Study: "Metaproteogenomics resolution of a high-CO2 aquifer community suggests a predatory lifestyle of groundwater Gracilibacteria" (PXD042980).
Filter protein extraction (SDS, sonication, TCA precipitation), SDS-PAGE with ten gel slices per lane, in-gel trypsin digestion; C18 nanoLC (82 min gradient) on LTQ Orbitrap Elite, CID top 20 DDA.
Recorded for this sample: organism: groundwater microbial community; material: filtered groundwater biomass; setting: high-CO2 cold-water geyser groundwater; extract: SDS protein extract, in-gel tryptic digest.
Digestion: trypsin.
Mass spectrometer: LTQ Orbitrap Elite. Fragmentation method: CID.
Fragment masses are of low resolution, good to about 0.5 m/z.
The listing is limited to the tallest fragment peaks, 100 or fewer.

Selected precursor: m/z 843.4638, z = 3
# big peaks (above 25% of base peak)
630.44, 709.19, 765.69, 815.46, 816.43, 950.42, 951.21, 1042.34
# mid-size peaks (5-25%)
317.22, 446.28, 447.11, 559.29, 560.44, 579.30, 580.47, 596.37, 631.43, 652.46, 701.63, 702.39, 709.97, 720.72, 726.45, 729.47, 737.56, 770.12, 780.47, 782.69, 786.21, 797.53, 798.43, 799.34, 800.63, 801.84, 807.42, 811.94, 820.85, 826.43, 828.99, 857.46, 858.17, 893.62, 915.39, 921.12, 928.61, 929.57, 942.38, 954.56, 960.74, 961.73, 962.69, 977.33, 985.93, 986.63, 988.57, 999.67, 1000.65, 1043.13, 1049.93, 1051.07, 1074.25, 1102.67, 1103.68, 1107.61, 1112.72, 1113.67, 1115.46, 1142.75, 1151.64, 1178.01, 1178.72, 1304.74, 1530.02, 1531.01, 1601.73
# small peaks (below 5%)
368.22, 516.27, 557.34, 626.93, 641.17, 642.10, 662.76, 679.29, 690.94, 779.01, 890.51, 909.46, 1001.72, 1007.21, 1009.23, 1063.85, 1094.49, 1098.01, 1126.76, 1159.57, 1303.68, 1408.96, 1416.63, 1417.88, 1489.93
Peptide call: IGIVDDIAYQTNLLALNAAIEAAR
Confidence: 99%
Theoretical neutral mass: 2527.3646 Da
Precursor error: +2.0 ppm
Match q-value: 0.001
Residues whose order the peaks leave open: I1-I7, Y9-N12
Identified fragments: y3 = 317.22 | y4 = 446.28 | y5 = 559.29 | y6 = 630.44 | y7 = 701.63 | y8 = 815.46 | y9 = 928.61 | y10 = 999.67 | y11 = 1112.72 | b7 = 726.45 | b8 = 797.53 | b12 = 1303.68 | b12 2+ = 652.46 | b13 2+ = 709.19 | b14 = 1530.02 | b14 2+ = 765.69 | b18 2+ = 950.42 | b19 2+ = 985.93 | b20 2+ = 1042.34 | b23 2+ = 1178.01 | y8-NH3 = 798.43 | y5 isotope = 560.44 | y8-NH3 isotope = 799.34 | y8 isotope = 816.43 | y9 isotope = 929.57 | y11 isotope = 1113.67 | b14 isotope = 1531.01